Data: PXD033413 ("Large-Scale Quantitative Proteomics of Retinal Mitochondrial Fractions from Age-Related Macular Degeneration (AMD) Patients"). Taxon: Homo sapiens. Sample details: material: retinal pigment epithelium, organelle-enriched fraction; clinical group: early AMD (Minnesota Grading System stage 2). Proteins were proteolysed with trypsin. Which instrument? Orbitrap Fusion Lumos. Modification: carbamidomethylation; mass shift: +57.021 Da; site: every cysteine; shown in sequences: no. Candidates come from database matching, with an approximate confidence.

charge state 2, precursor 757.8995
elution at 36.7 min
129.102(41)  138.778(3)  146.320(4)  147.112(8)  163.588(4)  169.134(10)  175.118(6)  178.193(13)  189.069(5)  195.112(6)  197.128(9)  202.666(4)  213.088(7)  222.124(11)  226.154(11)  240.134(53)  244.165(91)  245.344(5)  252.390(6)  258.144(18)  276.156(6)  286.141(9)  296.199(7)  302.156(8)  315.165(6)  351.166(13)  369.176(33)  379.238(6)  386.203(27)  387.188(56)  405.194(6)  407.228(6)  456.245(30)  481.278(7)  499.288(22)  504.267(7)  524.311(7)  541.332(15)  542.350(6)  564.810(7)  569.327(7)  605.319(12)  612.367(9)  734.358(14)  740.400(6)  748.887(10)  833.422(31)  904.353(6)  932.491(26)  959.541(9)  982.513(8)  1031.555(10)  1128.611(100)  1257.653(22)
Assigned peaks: y1 +K 147.112, y2 +E 276.156, y3 +E 405.194, y4 +V 504.267, y5 +T 605.319, y6 +E 734.358, y7 +V 833.422, y8 +V 932.491, y9 +V 1031.555, y10 +P 1128.611, y10++ 564.810, y11 +E 1257.653, b2 +EK 258.144, b3 +E 387.188, y1-H2O 129.102, b2-H2O 240.134, b3-H2O 369.176, precursor-H2O++ 748.887, internal PV-CO 169.134, internal PV 197.128
Proposed peptide: EKEPVVVETVEEK, 99%
Elemental formula: C66H111N15O25 | Error: -2.0 ppm | Explained intensity: 55% | From protein: Large ribosomal subunit protein mL50 (MRPL50, Q8N5N7) | Residues: 33-45